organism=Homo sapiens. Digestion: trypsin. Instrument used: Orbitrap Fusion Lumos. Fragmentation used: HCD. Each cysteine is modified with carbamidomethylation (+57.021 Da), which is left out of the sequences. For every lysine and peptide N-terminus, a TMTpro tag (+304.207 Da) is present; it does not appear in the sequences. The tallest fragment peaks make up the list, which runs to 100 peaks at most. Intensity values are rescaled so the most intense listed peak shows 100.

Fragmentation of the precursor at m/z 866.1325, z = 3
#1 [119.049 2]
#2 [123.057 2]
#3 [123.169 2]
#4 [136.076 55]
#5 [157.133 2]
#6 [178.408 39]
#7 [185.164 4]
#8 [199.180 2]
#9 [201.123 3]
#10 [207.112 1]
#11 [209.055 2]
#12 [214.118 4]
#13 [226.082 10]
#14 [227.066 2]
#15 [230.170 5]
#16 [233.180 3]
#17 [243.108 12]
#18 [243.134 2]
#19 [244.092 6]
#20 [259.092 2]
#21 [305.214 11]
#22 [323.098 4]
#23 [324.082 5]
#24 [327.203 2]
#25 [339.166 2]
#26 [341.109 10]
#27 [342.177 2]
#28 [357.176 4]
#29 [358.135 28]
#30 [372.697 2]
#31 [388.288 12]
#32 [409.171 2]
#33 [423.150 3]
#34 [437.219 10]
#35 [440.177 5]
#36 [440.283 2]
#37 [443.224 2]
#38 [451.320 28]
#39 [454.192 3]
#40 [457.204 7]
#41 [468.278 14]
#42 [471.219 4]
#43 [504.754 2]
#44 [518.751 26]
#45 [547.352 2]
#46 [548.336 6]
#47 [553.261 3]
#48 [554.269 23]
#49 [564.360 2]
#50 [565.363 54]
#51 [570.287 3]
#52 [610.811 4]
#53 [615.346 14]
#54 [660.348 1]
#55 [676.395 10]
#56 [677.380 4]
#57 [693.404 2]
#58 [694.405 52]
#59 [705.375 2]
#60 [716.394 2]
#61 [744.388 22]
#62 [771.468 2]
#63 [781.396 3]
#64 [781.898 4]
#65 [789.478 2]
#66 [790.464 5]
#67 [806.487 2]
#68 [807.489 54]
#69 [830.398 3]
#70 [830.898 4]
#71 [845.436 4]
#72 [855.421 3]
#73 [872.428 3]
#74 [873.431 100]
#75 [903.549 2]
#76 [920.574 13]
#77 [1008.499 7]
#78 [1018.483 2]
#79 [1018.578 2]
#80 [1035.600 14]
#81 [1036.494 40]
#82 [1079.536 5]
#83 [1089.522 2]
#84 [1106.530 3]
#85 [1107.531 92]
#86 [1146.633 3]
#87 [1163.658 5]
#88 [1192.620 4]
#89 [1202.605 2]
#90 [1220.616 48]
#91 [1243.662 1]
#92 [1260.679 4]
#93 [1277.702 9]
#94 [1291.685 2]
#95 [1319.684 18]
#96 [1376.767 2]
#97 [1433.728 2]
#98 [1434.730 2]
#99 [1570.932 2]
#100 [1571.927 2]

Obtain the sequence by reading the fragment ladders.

The 3+ precursor ion, m/z 866.1325, has neutral mass 2595.376 Da.

Starting from water plus a proton (19.018), the y series reads from the C-terminus:
y1 451.320: +432.302 = K(+304.21)
y2 565.363: +114.043 = N
y3 694.405: +129.042 = E
y4 807.489: +113.084 = L/I
y5 920.574: +113.085 = L/I
y6 1035.600: +115.026 = D
y7 1163.658: +128.058 = Q
y8 1277.702: +114.044 = N
y9 1376.767: +99.065 = V
Last y ion to whole peptide (MH+): 1219.62 = a gap, not read here

Stepping through the b ions from the N-terminus, beginning from a proton (1.007):
b1 468.278: +467.271 = Y with the terminal +304.21
b2 615.346: +147.068 = F
b3 744.388: +129.042 = E
b4 873.431: +129.043 = E
b5 1036.494: +163.063 = Y
b6 1107.531: +71.037 = A
b7 1220.616: +113.085 = L/I
b8 1319.684: +99.068 = V
b9 1433.728: +114.044 = N

The spectrum matches YFEEYALVNQDILENK, whose calculated mass is 2595.372 Da. Caveat: nothing in these steps tells L from I.

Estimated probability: 99%
Ion assignments: 873.431 -> b4, 1107.531 -> b6, 136.076 -> Imm-Y, 807.489 -> y4, 565.363 -> y2, 694.405 -> y3, 1220.616 -> b7, 1036.494 -> b5, 451.320 -> y1, 358.135 -> NQD internal, 744.388 -> b3, 1319.684 -> b8, 615.346 -> b2, 468.278 -> b1, 1035.600 -> y6, 920.574 -> y5, 243.108 -> NQ internal, 305.214 -> tag ion, 676.395 -> y3-H2O, 1277.702 -> y8, 1008.499 -> a5, 457.204 -> VNQD internal, 244.092 -> QD internal, 548.336 -> y2-NH3, 1163.658 -> y7, 1079.536 -> a6, 790.464 -> y4-NH3, 471.219 -> NQDI internal, 845.436 -> a4, 357.176 -> QDI internal, 1192.620 -> a7, 677.380 -> y3-NH3, 1260.679 -> y8-NH3, 214.118 -> VN internal, 1146.633 -> y7-NH3, 855.421 -> b4-H2O, 1018.483 -> b5-H2O, 1434.730 -> b9 M+1, 789.478 -> y4-H2O, 1089.522 -> b6-H2O, 1202.605 -> b7-H2O, 342.177 -> VNQ internal, 440.283 -> a1, 1018.578 -> y6-NH3, 259.092 -> EE internal, 1433.728 -> b9, 1376.767 -> y9, 1291.685 -> a8, 243.134 -> LE internal, 716.394 -> a3, 903.549 -> y5-NH3, 327.203 -> LVN internal, 547.352 -> y2-H2O